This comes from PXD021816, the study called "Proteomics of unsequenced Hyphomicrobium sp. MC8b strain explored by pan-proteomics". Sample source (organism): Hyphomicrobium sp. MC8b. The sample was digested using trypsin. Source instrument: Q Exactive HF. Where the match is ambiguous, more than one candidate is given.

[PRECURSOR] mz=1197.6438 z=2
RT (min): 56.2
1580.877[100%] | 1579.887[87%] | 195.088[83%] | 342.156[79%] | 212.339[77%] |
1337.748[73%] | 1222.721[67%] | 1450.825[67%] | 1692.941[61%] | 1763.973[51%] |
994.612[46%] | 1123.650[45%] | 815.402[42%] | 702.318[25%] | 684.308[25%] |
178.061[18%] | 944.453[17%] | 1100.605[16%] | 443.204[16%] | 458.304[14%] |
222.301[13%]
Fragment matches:
458.304,y4
994.612,y9
1123.650,y10
1222.721,y11
1337.748,y12
1450.825,y13
1579.887,y14
1692.941,y15
1763.973,y16
1100.605,y20^2
195.088,b2
342.156,b3
443.204,b4
702.318,b7
815.402,b8
944.453,b9
684.308,b7-H2O
1580.877,y14+i
Interpretation: GHFTSTAIELDVEGTKHIVLAR - high
Modified residues: none
Elemental formula: C106H172N30O33
Theoretical neutral mass: 2393.2703 Da
Share of listed intensity explained: 89%
Cleavages seen: 12 of 21
Observed mass: 2393.273 Da
Residues whose order the peaks leave open: G1-H2, S5-T6, G14-I18, V19-R22